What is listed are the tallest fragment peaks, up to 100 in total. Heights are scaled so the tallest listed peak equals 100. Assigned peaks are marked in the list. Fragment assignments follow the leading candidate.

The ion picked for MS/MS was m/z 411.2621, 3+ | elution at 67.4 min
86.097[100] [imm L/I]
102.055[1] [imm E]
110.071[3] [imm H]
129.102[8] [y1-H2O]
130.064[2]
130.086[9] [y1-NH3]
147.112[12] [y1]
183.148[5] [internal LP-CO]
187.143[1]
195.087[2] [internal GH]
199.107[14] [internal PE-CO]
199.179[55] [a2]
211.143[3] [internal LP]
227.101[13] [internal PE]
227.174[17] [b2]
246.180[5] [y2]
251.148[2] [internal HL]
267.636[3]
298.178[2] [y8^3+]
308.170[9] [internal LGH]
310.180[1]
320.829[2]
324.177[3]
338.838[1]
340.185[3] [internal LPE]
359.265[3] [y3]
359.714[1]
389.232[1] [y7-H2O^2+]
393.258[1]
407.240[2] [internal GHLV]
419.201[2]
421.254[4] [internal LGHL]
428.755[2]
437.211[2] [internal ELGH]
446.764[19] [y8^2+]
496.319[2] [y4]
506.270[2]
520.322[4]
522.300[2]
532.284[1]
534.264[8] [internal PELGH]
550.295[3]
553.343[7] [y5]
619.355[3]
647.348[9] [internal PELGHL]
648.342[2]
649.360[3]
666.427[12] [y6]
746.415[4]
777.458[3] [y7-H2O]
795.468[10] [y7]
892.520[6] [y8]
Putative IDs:
1) LILPELGHLVK [very high, 99%]
Monoisotopic mass: 1230.7700 Da | Bonds covered: 9 of 10 | From protein: Molybdenum cofactor biosynthesis protein B (moaB, A0A0K2GB33) | Position in protein: 156-166 | Measured neutral mass: 1230.764 Da

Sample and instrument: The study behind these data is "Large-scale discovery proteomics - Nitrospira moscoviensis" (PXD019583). Biological source: Nitrospira moscoviensis. Sample conditions: run type: fraction series; strain: M-1; genome: NZ_CP011801.1; material: cells; medium: NOB mineral salts medium with nitrite; setting: membrane bioreactor, steady state; extract: soluble protein fraction, high pH reversed-phase fractionated; fraction: high pH fraction 6. The peptides result from digestion with trypsin. Tandem mass spectra were obtained on Q Exactive.